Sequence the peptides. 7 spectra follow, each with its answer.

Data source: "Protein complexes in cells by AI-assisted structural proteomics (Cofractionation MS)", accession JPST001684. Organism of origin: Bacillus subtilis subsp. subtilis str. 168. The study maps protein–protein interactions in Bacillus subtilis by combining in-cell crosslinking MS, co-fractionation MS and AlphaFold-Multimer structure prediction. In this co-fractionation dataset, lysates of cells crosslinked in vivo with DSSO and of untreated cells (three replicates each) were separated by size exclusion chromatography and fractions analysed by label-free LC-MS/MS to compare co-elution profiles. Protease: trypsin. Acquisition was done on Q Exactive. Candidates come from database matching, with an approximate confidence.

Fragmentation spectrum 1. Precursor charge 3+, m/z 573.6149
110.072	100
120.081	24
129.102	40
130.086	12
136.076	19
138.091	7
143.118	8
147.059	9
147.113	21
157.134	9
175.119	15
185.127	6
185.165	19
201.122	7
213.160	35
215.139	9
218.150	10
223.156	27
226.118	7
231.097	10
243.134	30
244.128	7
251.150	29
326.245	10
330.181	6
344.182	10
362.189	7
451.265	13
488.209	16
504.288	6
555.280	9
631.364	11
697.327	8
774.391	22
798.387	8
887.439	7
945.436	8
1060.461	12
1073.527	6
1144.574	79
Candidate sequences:
  HLIGTHDFTSFC[+71.0371]AAK 90%
Explained peaks: imm(H) 110.072 | imm(F) 120.081 | y1-H2O+ 129.102 | y1-NH3+ 130.086 | y1+ 147.113 | y2-NH3+ 201.122 | y2+ 218.150 | a2+ 223.156 | b2+ 251.150 | b6++ 330.181 | b5-H2O+ 504.288 | b10++ 555.280 | y6+ 697.327 | b7+ 774.391 | y7+ 798.387 | y8+ 945.436 | y9+ 1060.461

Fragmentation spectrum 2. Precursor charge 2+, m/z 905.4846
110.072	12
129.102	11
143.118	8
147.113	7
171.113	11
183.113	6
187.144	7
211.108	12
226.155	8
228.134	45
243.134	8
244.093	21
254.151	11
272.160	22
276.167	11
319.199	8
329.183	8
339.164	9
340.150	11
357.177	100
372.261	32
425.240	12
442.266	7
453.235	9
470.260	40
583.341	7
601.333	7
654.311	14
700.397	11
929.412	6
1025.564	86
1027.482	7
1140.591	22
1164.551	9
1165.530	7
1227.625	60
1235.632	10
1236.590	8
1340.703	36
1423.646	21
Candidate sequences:
  LNELLSDPEVVNDPKK 99%
Explained peaks: y1-H2O+ 129.102 | y1+ 147.113 | b2-NH3+ 211.108 | int. PK 226.155 | b2+ 228.134 | int. EL 243.134 | int. NE 244.093 | a3+ 329.183 | b3-H2O+ 339.164 | b3-NH3+ 340.150 | b3+ 357.177 | y3+ 372.261 | int. PEVV 425.240 | a4+ 442.266 | b4-NH3+ 453.235 | b4+ 470.260 | b5+ 583.341 | y5+ 601.333 | int. PEVVND 654.311 | y6+ 700.397 | y9+ 1025.564 | y10+ 1140.591 | y11+ 1227.625 | y12+ 1340.703

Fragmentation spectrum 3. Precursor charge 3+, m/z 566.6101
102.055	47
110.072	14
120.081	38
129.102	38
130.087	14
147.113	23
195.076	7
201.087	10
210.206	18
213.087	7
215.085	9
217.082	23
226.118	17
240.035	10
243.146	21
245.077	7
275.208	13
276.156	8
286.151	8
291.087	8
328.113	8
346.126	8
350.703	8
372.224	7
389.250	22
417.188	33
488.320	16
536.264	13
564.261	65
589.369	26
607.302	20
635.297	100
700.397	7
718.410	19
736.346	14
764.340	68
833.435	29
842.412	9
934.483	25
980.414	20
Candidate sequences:
  REMFAETDETVNKK 99%
Explained peaks: imm(E) 102.055 | imm(F) 120.081 | y1-H2O+ 129.102 | y1-NH3+ 130.087 | y1+ 147.113 | int. AE 201.087 | int. TD 217.082 | int. NK 243.146 | int. DE 245.077 | y2+ 275.208 | b2+ 286.151 | int. ETD-H2O 328.113 | int. ETD 346.126 | y6-H2O++ 350.703 | y3-NH3+ 372.224 | y3+ 389.250 | b3+ 417.188 | y4+ 488.320 | a4+ 536.264 | b4+ 564.261 | y5+ 589.369 | a5+ 607.302 | b5+ 635.297 | y6-H2O+ 700.397 | y6+ 718.410 | a6+ 736.346 | b6+ 764.340 | y7+ 833.435 | y8+ 934.483 | b8+ 980.414

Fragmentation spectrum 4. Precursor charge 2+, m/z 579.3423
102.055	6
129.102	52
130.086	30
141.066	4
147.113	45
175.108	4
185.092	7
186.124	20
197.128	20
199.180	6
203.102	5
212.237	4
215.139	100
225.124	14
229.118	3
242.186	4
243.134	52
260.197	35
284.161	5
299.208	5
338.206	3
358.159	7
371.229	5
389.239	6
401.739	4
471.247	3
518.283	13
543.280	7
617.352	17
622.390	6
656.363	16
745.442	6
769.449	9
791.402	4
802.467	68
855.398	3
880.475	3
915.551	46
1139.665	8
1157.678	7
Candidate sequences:
  ELIGKVEELK 99%
Explained peaks: a1+ 102.055 | y1-H2O+ 129.102 | y1-NH3+ 130.086 | y1+ 147.113 | int. GK 186.124 | a2+ 215.139 | b2-H2O+ 225.124 | int. VE 229.118 | y2-H2O+ 242.186 | b2+ 243.134 | y2+ 260.197 | int. IGK 299.208 | b3-H2O+ 338.206 | int. VEE 358.159 | y3-H2O+ 371.229 | y3+ 389.239 | y7++ 401.739 | int. VEEL 471.247 | y4+ 518.283 | y5+ 617.352 | b6-H2O+ 622.390 | y6+ 745.442 | b7+ 769.449 | y7+ 802.467 | b8-H2O+ 880.475 | y8+ 915.551 | precursor+ 1157.678

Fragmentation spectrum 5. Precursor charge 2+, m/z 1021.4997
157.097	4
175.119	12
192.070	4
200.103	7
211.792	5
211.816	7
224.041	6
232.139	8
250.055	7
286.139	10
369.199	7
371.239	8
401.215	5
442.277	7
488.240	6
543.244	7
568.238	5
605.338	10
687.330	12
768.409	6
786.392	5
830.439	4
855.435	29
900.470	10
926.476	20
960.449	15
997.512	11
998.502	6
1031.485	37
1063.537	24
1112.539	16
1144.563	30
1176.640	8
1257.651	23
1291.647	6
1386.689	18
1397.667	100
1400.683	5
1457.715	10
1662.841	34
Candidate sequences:
  GVADNQAEIIAC[+71.0371]VGNFHGR 90%
Explained peaks: b2+ 157.097 | y1+ 175.119 | y2+ 232.139 | int. VAD 286.139 | y3+ 369.199 | b6-NH3+ 568.238 | y6+ 687.330 | y7+ 786.392 | y8+ 960.449 | y9+ 1031.485 | y10+ 1144.563 | y11+ 1257.651 | y12+ 1386.689 | y13+ 1457.715

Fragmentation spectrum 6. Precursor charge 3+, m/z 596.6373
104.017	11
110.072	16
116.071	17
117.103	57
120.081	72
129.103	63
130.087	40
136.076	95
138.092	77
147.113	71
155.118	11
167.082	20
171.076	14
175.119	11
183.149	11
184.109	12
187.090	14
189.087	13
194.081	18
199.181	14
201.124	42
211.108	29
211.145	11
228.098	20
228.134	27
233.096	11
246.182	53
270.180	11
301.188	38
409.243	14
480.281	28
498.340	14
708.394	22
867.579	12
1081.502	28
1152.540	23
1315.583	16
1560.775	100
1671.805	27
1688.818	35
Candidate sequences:
  VQGERYEAFIDAYVK 99%
Explained peaks: imm(F) 120.081 | y1-H2O+ 129.103 | y1-NH3+ 130.087 | imm(Y) 136.076 | y1+ 147.113 | b2-NH3+ 211.108 | b2+ 228.134 | y2+ 246.182 | y3+ 409.243 | y4+ 480.281 | y6+ 708.394 | y13+ 1560.775 | y14-NH3+ 1671.805 | y14+ 1688.818

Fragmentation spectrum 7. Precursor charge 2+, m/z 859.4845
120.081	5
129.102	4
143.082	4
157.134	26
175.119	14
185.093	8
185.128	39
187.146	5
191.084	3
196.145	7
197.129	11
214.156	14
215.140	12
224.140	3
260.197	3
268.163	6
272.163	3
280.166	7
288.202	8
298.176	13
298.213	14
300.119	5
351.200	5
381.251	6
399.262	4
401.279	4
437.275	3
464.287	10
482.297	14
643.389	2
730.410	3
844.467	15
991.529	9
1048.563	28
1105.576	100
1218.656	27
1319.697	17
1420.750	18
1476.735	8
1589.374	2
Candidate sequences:
  AILTTLGGFNSNQLLR 99%
Explained peaks: imm(F) 120.081 | a2+ 157.134 | y1+ 175.119 | b2+ 185.128 | int. LT-CO 187.146 | int. LT-H2O 197.129 | int. LT 215.140 | y2+ 288.202 | b3+ 298.213 | b4-H2O+ 381.251 | b4+ 399.262 | b5-H2O+ 482.297 | y5+ 643.389 | y6+ 730.410 | y7+ 844.467 | y8+ 991.529 | y9+ 1048.563 | y10+ 1105.576 | y11+ 1218.656 | y12+ 1319.697 | y13+ 1420.750